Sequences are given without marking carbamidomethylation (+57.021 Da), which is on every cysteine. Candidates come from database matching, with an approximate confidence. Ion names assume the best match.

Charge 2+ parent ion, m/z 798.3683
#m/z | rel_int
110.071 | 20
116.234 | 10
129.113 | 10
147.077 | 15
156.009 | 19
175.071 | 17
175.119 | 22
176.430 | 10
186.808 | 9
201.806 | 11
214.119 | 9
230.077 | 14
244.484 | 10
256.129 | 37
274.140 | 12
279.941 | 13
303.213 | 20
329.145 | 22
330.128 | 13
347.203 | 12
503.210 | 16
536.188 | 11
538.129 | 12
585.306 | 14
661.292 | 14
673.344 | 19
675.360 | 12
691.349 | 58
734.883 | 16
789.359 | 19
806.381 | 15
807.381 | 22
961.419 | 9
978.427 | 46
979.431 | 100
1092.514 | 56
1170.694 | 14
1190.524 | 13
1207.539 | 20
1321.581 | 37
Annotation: no assignments
Hits: no confident match
Precursor neutral mass: 1594.722 Da

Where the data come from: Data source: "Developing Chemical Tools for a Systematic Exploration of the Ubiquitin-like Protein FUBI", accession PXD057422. The sample is from Homo sapiens. Protease for the digest: trypsin. The instrument was Orbitrap Exploris 480. The peak lists were processed by MaxQuant, which moves fragments of known charge to their 1+ m/z.